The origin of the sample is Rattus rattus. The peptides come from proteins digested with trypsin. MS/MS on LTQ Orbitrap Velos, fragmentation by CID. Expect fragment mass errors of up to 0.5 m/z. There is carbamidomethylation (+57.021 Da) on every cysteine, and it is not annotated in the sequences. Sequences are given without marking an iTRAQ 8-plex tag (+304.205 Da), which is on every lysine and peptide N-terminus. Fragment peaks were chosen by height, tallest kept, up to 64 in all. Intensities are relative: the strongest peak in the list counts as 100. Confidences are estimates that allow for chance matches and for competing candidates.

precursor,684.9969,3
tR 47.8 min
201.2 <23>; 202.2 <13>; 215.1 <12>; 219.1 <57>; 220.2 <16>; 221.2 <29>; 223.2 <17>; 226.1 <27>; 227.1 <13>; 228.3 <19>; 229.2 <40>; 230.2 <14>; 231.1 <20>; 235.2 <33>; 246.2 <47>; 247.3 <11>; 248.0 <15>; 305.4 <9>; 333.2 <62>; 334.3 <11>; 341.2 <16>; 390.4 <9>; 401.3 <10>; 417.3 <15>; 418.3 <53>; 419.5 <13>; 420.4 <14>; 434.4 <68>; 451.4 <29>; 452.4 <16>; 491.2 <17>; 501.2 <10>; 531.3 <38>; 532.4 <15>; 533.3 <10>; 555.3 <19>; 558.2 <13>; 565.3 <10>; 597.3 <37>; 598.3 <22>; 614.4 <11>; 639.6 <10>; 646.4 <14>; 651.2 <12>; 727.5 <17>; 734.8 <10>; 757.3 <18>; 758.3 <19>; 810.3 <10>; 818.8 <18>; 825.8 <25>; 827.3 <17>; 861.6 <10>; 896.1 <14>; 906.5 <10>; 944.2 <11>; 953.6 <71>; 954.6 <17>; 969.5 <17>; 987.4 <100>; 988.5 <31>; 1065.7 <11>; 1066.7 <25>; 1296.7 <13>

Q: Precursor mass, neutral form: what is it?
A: In daltons, 2051.969, from (m/z − 1.00728) × 3.

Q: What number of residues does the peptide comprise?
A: Number of residues: 15.

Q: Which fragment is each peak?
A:
m/z 246.2: y2
m/z 333.2: y3
m/z 434.4: y4
m/z 597.3: y5
m/z 757.3: y6
m/z 987.4: y8
m/z 418.3: b1
m/z 531.3: b2
m/z 953.6: b6
m/z 1066.7: b7
m/z 1296.7: b9
m/z 417.3: y4-NH3
m/z 419.5: b1 isotope
m/z 532.4: b2 isotope
m/z 954.6: b6 isotope
m/z 988.5: y8 isotope

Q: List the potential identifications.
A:
1) LLM[Oxidation]M[Oxidation]AGIDDCYTSAR (confidence 99%)